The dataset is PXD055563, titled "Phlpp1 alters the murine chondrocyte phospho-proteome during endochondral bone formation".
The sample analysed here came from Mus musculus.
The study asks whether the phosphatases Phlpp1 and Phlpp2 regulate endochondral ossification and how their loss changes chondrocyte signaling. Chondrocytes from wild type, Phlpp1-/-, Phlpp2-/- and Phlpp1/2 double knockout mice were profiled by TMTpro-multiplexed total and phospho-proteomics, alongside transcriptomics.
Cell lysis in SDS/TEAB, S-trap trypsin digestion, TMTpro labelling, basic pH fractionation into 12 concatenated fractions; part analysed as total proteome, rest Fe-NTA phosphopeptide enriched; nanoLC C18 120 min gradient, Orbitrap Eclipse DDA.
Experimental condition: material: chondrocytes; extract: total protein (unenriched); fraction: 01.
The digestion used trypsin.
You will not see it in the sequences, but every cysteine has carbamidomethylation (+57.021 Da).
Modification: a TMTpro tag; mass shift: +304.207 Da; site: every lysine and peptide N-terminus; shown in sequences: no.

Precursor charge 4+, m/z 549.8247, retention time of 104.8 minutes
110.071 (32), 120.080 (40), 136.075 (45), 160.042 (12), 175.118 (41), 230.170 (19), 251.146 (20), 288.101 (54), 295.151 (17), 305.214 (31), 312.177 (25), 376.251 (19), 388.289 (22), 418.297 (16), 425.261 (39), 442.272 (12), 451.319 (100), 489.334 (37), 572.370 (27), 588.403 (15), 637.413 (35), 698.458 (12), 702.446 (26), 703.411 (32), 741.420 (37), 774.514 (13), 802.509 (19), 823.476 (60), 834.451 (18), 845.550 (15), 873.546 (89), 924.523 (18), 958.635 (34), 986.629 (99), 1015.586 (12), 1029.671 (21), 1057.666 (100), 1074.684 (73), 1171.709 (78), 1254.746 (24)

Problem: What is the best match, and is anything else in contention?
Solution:
* RDLIALANTTGEVLLHR (99%)

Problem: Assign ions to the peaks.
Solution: 175.118 (y1); 312.177 (y2); 425.261 (y3); 637.413 (y5); 823.476 (y7); 924.523 (y8); 802.509 (b4); 873.546 (b5); 986.629 (b6); 1057.666 (b7); 1171.709 (b8); 295.151 (y2-NH3); 1254.746 (b9-H2O); 774.514 (a4); 845.550 (a5); 958.635 (a6); 1029.671 (a7); 110.071 (immonium H); 305.214 (whole tag)